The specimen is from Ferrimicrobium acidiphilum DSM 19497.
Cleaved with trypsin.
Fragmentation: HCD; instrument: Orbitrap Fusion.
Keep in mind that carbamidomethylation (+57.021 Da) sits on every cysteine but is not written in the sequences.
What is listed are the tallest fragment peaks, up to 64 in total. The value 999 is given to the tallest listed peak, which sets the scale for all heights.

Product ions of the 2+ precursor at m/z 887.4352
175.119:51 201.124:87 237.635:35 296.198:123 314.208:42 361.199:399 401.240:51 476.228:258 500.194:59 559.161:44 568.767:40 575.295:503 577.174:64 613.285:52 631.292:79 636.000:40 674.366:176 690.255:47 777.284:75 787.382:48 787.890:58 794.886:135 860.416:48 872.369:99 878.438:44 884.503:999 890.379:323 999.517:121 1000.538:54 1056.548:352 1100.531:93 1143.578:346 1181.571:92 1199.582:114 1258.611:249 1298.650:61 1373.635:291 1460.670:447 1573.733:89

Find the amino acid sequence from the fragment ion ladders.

Precursor neutral mass is 1772.856 Da (m/z 887.4352, charge state 2+).

For the y series, read from the C-terminus and start from water plus a proton (19.018):
y1 175.119: +156.101 = R
y2 361.199: +186.080 = W
y3 476.228: +115.029 = D
y4 575.295: +99.067 = V
y5 674.366: +99.071 = V
y7 884.503: +210.137 = possibly L/I + P (order not shown)
y8 999.517: +115.014 = D
y9 1056.548: +57.031 = G
y10 1143.578: +87.030 = S
y11 1258.611: +115.033 = D
y12 1373.635: +115.024 = D
y13 1460.670: +87.035 = S
End of the y ladder to MH+: 313.19 = a gap that this step does not resolve

In the b series, reading runs from the N-terminus and begins at a proton (1.007):
b2 201.124: +200.117 = possibly L/I + S, or T + V (order not shown)
b3 314.208: +113.084 = L/I
b4 401.240: +87.032 = S
b6 631.292: +230.052 = a gap consistent with D + D
b? 890.379: +259.087 = possibly C(+57.02) + V, or M + Q (order not shown)
b? 1199.582: +309.203 = a gap that this step does not resolve
b? 1298.650: +99.068 = V
Remaining mass between the last b ion and MH+ - H2O: 457.20 = a gap that this step does not resolve

These singly charged ions give only part of the sequence: [200.117]LSDDSGD[210.137]VVDWR. L = Leu or Ile.

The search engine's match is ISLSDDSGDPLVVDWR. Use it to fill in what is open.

200.117 Da is IS, whose residues add up to 200.116.
210.137 Da is PL, whose residues add up to 210.137.
Total: 1772.858 Da calculated, 1772.856 Da from the precursor.

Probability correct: 99%
Interpreted peaks: y1 (175.119), b2 (201.124), b3-H2O (296.198), b3 (314.208), y2 (361.199), b4 (401.240), y3 (476.228), y4 (575.295), b6-H2O (613.285), b6 (631.292), y5 (674.366), y14++ (787.382), y14++ 13C (787.890), b9-H2O (872.369), precursor-H2O++ (878.438), y7 (884.503), b9 (890.379), y8 (999.517), y9 (1056.548), y10 (1143.578), b12-H2O (1181.571), b12 (1199.582), y11 (1258.611), b13 (1298.650), y12 (1373.635), y13 (1460.670)